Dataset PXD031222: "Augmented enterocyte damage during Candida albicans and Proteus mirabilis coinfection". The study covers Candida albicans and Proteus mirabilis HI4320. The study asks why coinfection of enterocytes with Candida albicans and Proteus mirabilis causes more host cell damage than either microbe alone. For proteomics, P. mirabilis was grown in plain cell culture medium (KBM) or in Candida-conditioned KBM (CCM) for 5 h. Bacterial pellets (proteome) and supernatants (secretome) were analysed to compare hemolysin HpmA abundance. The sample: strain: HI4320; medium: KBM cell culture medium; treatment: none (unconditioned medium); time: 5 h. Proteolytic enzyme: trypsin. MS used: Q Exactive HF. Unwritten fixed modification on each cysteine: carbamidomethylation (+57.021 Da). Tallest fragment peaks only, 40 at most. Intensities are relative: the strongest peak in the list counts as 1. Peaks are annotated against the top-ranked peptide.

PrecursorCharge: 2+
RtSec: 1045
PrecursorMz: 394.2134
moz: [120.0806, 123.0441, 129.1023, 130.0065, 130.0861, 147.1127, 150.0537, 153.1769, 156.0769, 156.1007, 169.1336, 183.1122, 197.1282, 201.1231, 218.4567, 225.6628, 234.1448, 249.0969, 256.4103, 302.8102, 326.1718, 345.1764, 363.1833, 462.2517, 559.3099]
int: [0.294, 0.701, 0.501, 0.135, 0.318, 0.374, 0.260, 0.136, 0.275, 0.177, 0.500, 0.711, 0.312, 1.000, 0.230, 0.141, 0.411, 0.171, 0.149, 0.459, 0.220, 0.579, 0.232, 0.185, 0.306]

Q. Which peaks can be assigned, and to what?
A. {"129.1023": "y1-H2O", "130.0861": "y1-NH3", "147.1127": "y1", "169.1336": "VP-CO internal", "197.1282": "VP internal", "201.1231": "a2", "234.1448": "y2", "326.1718": "b3", "345.1764": "y3-H2O", "363.1833": "y3", "462.2517": "y4", "559.3099": "y5"}

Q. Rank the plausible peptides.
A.
1. EVPVESK (confident, 99%)